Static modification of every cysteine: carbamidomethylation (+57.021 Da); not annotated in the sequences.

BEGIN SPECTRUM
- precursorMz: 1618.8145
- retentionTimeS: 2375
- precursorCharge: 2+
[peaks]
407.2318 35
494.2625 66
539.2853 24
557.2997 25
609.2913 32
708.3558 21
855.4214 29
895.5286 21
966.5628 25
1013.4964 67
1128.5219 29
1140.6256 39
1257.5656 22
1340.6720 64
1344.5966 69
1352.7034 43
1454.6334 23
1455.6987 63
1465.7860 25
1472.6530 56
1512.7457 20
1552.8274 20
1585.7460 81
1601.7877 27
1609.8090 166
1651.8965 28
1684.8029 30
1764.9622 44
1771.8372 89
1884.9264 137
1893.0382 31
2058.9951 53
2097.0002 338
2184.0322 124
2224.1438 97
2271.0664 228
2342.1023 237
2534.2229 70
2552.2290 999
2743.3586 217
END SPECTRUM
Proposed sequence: VNITEKPIASSPDLSVLQSEDSAFVDSPYK
Confidence in the match: very high
Calculated monoisotopic mass: 3235.6136 Da
Bonds covered: 21 of 29
Neutral mass: 3235.614 Da
Residues whose order the peaks leave open: V1-I3, T4-E5, P7-I8, P12-D13, S22-A23, P28-K30
Assignments: y3 407.2318 | y4 494.2625 | b5-H2O 539.2853 | b5 557.2997 | y5 609.2913 | y6 708.3558 | y7 855.4214 | b8 895.5286 | b9 966.5628 | y9 1013.4964 | y10 1128.5219 | b11 1140.6256 | y11 1257.5656 | y25++ 1340.6720 | y12 1344.5966 | b13 1352.7034 | y13-H2O 1454.6334 | y27++ 1455.6987 | b14 1465.7860 | y13 1472.6530 | b15 1552.8274 | y14 1585.7460 | precursor-H2O++ 1609.8090 | b16 1651.8965 | y15 1684.8029 | b17 1764.9622 | y16 1771.8372 | y17 1884.9264 | b18 1893.0382 | y19 2097.0002 | y20 2184.0322 | b21 2224.1438 | y21 2271.0664 | y22 2342.1023 | y24-H2O 2534.2229 | y24 2552.2290 | b26 2743.3586

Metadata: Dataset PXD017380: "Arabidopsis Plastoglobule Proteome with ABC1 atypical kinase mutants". Origin (species): Arabidopsis thaliana. Digest: trypsin. Acquisition was done on Q Exactive.